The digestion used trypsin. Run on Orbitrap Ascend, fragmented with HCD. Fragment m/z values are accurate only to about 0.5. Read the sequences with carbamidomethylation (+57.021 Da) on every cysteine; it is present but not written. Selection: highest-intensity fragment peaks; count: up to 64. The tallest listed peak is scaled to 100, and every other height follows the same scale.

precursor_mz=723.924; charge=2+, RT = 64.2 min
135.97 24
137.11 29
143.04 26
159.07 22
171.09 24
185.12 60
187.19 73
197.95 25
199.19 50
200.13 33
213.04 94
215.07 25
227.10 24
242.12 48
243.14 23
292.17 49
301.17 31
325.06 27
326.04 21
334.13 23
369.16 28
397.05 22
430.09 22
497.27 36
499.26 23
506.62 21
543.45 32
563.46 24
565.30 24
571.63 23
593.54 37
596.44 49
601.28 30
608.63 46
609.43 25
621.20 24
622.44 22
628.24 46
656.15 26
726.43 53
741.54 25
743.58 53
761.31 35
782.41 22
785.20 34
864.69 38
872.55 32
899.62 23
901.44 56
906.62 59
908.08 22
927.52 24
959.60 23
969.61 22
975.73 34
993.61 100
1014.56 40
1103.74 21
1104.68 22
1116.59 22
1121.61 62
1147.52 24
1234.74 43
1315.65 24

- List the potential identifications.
  LVIQSYFVQTLK[+8.0142] (prob. 0.99)

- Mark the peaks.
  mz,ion
135.97,Y immonium
137.11,y1-H2O+
185.12,a2+
213.04,b2+
369.16,y3+
497.27,y4+
596.44,y5+
743.58,y6+
906.62,y7+
993.61,y8+
1104.68,y9-NH3+
1121.61,y9+
1234.74,y10+

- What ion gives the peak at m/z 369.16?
  Identity of m/z 369.16: y3+ - the last 3 residues (TLK), charge 1+.